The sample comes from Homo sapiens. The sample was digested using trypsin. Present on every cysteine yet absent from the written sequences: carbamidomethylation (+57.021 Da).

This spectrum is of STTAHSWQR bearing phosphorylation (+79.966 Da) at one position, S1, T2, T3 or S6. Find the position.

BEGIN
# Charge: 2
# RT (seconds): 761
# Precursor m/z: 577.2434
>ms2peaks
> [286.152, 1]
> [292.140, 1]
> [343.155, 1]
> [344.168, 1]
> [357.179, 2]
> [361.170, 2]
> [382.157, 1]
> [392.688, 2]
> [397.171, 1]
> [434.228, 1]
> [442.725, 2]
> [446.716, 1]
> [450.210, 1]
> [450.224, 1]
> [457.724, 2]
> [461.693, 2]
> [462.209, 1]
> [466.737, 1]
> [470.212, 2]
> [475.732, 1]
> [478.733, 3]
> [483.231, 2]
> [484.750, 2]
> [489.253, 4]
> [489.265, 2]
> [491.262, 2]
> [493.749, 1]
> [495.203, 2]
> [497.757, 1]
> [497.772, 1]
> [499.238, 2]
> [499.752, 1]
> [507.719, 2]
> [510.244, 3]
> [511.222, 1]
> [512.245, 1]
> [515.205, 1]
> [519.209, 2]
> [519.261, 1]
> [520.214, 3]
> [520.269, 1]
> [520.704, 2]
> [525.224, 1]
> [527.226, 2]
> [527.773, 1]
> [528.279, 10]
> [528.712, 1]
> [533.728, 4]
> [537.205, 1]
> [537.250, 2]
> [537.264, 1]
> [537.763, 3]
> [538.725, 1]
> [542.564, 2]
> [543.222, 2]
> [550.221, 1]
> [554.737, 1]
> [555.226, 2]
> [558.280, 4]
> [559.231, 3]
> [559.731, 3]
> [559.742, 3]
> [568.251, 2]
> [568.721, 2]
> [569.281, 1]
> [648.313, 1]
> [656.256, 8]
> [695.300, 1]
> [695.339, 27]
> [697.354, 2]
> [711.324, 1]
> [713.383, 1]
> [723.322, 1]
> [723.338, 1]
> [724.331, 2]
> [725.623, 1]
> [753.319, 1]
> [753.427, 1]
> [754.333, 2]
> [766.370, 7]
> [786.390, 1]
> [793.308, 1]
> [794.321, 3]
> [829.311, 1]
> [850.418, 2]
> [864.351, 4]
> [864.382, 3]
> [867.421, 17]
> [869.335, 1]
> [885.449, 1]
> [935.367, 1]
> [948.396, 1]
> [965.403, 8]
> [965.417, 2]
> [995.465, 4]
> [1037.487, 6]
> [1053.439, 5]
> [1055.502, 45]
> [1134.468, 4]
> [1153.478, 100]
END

The evidence from b4 at 361.170, y4 at 656.256 and y6 at 864.351 fits S6 and not T3. The ions y4 at 656.256, y6 at 864.351 and y7 at 965.403 fit S6 and not T2. S6 accounts for y8^2 at 533.728, y4 at 656.256 and y7 at 965.403, which S1 cannot do. Result: site S6, STTAHS(ph)WQR.

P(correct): 0.99
Fragment ions:
286.152 → y2-17
343.155 → b4-18
361.170 → b4
489.253 → y3
525.224 → y8-17^2
533.728 → y8^2
558.280 → y4-98
568.721 → prec-17^2
656.256 → y4
695.339 → y5-98
753.319 → b7-98
766.370 → y6-98
793.308 → y5
864.351 → y6
867.421 → y7-98
965.403 → y7
1153.478 → prec